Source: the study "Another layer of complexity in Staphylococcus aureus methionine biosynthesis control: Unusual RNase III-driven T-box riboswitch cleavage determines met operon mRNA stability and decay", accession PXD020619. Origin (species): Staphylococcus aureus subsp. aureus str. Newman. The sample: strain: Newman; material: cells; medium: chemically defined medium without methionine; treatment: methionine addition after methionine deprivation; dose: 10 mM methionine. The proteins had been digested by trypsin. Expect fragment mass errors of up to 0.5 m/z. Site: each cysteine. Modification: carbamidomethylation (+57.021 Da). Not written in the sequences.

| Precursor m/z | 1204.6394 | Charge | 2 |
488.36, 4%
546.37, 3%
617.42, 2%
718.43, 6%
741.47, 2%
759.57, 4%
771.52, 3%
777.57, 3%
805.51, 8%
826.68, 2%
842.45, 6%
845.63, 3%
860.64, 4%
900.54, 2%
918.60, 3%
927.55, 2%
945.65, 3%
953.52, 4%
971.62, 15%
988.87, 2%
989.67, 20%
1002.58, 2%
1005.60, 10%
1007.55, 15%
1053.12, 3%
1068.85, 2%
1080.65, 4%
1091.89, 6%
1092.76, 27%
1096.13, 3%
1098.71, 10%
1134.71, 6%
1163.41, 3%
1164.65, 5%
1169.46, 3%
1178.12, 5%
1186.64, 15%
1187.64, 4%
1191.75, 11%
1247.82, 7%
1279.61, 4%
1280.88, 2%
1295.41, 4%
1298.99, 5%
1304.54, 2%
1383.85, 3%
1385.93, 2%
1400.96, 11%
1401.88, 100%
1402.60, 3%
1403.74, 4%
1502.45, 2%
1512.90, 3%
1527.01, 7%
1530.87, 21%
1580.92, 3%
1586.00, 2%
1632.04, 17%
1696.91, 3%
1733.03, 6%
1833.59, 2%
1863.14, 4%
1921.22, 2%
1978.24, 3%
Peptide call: LVFAGSTTTEPIVSSLSTAYDIK[Label:13C(6)15N(2)]
Assignment confidence: 0.99
Modified residues: a heavy SILAC label on K23; Mass error: +1.2 ppm; Share of listed intensity explained: 65%; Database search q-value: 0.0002; Measured neutral mass: 2407.264 Da
Peak identities: [(488.36, "b5"), (546.37, "y4"), (617.42, "y5"), (718.43, "y6"), (759.57, "b8-H2O"), (777.57, "b8"), (805.51, "y7"), (860.64, "b9-H2O"), (900.54, "y8-H2O"), (918.60, "y8"), (989.67, "b10-H2O or y19^2+"), (1005.60, "y9"), (1007.55, "b10"), (1092.76, "y10"), (1098.71, "y21^2+"), (1191.75, "y11"), (1383.85, "y13-H2O"), (1385.93, "b14-H2O"), (1401.88, "y13"), (1403.74, "b14"), (1512.90, "y14-H2O"), (1530.87, "y14"), (1586.00, "b16-H2O"), (1632.04, "y15"), (1733.03, "y16"), (1863.14, "b19"), (1921.22, "y18"), (1978.24, "y19")]